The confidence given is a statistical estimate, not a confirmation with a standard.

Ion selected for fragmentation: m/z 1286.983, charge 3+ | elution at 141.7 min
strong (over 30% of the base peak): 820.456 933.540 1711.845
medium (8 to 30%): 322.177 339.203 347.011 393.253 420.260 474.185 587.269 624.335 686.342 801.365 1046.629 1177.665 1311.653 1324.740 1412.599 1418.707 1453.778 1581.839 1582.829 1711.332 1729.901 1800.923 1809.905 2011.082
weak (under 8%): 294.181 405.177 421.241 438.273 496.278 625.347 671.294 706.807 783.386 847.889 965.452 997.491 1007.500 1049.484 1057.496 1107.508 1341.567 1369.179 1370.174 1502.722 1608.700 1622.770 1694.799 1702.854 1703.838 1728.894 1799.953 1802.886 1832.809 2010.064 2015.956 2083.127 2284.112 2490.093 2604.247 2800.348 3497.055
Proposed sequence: QLPVPMMNIVN[Deamidated]GGSHSDAPIAFQEFMILPVGATTFK
Match probability: 50%
Also possible: QLPVPMMNIVNGGSHSDAPIAFQ[Deamidated]EFMILPVGATTFK - 25%; QLPVPMMN[Deamidated]IVNGGSHSDAPIAFQEFMILPVGATTFK - 10%
Measured neutral mass: 3857.927 Da
Annotated peaks, taking the likeliest candidate: y(8) = 820.456; y(9) = 933.540; y(32)^2 13C = 1711.845; y(10) = 1046.629; y(12) = 1324.740; y(6) = 624.335; y(11) = 1177.665; b(3)-17 = 322.177; b(3) = 339.203; y(13) = 1453.778; y(14) 13C = 1582.829; PMMNI internal = 587.269; b(4)-18 = 420.260; PMMN internal = 474.185; y(18) 13C = 2011.082; y(14) = 1581.839; y(32)^2 = 1711.332; y(18) = 2010.064; b(4) = 438.273; b(18)-17 = 1832.809; y(16) = 1799.953; b(9)-17 = 1007.500; y(4) = 496.278; y(2) = 294.181; b(4)-17 = 421.241; y(15) = 1728.894; FQE internal = 405.177; b(19)-17^2 = 965.452; b(21)-17^2 = 1057.496; y(25)-17 = 2604.247

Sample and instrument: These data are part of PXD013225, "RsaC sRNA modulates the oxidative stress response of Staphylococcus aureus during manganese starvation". Organism(s): Staphylococcus aureus. The sample: material: cytoplasmic proteins; method: label-free nanoLC-MS/MS. The protease used was trypsin.